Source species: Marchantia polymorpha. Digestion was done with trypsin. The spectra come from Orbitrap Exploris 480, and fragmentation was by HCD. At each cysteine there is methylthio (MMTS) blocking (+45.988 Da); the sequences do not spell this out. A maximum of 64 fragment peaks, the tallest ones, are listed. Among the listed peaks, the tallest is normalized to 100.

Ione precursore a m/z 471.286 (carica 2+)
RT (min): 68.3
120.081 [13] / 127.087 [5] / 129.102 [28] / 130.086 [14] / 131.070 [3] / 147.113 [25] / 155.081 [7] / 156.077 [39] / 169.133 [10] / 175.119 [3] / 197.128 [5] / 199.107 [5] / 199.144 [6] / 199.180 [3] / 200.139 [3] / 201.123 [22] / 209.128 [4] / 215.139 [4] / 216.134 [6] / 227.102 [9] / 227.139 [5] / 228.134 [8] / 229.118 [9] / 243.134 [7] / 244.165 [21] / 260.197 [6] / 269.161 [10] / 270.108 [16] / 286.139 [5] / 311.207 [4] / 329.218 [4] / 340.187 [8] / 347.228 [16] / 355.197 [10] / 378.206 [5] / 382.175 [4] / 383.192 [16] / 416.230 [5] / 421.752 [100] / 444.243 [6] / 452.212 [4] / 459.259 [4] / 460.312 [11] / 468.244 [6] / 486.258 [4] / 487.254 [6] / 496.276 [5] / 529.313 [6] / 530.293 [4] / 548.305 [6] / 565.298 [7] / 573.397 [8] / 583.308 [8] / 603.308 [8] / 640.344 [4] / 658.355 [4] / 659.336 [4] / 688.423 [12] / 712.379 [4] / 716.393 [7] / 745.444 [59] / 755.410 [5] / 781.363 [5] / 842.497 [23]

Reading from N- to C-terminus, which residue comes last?
K = lysine.

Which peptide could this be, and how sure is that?
#1 VPGDIISIK	confident

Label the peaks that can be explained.
- 147.113: y1
- 260.197: y2
- 347.228: y3
- 460.312: y4
- 573.397: y5
- 688.423: y6
- 745.444: y7
- 842.497: y8
- 421.752: y8^2+
- 197.128: b2
- 129.102: y1-H2O
- 130.086: y1-NH3
- 329.218: y3-H2O
- 169.133: a2
- 127.087: int(PG-CO)
- 155.081: int(PG)
- 201.123: int(IS)
- 229.118: int(DI)
- 270.108: int(PGD)
- 286.139: int(GDI)
- 383.192: int(PGDI)
- 496.276: int(PGDII)
- 583.308: int(PGDIIS)

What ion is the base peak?
The peak at m/z 421.752 is y8^2+: the last 8 residues (PGDIISIK), charge 2+.

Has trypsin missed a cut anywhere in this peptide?
None were missed.

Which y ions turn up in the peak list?
y1, y2, y3, y4, y5, y6, y7 and y8.